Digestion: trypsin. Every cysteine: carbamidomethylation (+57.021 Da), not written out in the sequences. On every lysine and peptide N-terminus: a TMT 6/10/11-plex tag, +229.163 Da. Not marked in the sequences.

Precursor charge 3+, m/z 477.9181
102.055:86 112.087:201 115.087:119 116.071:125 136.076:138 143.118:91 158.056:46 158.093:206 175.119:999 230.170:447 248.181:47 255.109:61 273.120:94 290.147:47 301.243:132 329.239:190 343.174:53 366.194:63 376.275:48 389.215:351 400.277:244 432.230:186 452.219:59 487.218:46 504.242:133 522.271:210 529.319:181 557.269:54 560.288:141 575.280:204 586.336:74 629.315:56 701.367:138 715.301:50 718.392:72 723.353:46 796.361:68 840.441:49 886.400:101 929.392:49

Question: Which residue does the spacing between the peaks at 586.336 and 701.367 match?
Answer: The separation is 115.031, consistent with aspartate (D) at residue mass 115.027.

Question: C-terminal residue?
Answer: Residue: arginine (R).

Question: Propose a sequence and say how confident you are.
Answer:
#1 VAEGDRADVDR | secure, 99%

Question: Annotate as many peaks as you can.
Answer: 175.119 y_1, 290.147 y_2, 389.215 y_3, 504.242 y_4, 575.280 y_5, 366.194 y_6^2+, 452.219 y_8^2+, 329.239 b_1, 400.277 b_2, 529.319 b_3, 586.336 b_4, 701.367 b_5, 522.271 b_8^2+, 629.315 b_10^2+, 158.093 y_1-17, 273.120 y_2-17, 487.218 y_4-17, 557.269 y_5-18, 886.400 y_8-17, 840.441 b_6-17, 301.243 a_1, 343.174 internal DRA, 102.055 imm. E, 112.087 imm. R-17, 230.170 cleaved tag

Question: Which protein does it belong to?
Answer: Aldehyde dehydrogenase X, mitochondrial (ALDH1B1, P30837), residues 68 to 78.

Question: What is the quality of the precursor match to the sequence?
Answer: We calculate m/z 477.9178, so the error is +0.6 ppm.